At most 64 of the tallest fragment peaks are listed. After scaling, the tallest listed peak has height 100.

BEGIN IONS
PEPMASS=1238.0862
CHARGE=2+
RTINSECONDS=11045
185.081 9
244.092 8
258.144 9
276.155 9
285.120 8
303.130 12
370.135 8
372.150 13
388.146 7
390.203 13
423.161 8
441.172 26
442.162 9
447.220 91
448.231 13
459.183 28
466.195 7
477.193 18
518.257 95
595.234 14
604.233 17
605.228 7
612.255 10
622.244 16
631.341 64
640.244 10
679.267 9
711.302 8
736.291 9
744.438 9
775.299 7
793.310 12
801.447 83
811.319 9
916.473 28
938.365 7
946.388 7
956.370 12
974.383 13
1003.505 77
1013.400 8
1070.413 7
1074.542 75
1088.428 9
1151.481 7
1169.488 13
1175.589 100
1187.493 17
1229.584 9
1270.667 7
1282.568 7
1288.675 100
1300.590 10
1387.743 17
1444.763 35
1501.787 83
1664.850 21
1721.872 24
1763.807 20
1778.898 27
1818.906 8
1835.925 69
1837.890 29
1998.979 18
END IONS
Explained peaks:
  1288.675 y13
  1175.589 y12
  518.257 y5
  447.220 y4
  1501.787 y16
  801.447 y8
  1003.505 y10
  1074.542 y11
  1835.925 y20
  631.341 y6
  1444.763 y15
  916.473 y9
  459.183 b6-H2O
  1778.898 y19
  1721.872 y18
  1664.850 y17
  1998.979 y21
  477.193 b6
  1187.493 b14
  1387.743 y14
  622.244 b7-H2O
  1169.488 b14-H2O
  372.150 int. AGNE
  974.383 b11
  303.130 int. SSGA
  793.310 b10-H2O
  956.370 b11-H2O
  1300.590 b15
  258.144 y2-H2O
  276.155 y2
  679.267 b8-H2O
  811.319 b10
  736.291 b9-H2O
  1088.428 b13
  1013.400 b12-H2O
  244.092 b3-H2O
  388.146 b5-H2O
  1282.568 b15-H2O
  1070.413 b13-H2O
  1270.667 y13-H2O
  946.388 a11
Match: SSSSGAYGGGYGGVLTASDGLLAGNEK
Assignment confidence: confident
Other contenders: -
Molecular formula: C104H163N29O41 | Share of listed intensity explained: 83% | Protein: Keratin, type I cytoskeletal 19 (KRT19, P08727) | Species: Homo sapiens | Neutral mass: 2474.158 Da | Residues whose order the peaks leave open: S1-A6, G20-L21, G24-N25, E26-K27

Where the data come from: Organism: Homo sapiens. Sample conditions: material: high-grade serous ovarian tumour tissue; clinical group: high-grade serous ovarian cancer. Fragment ions were generated by HCD.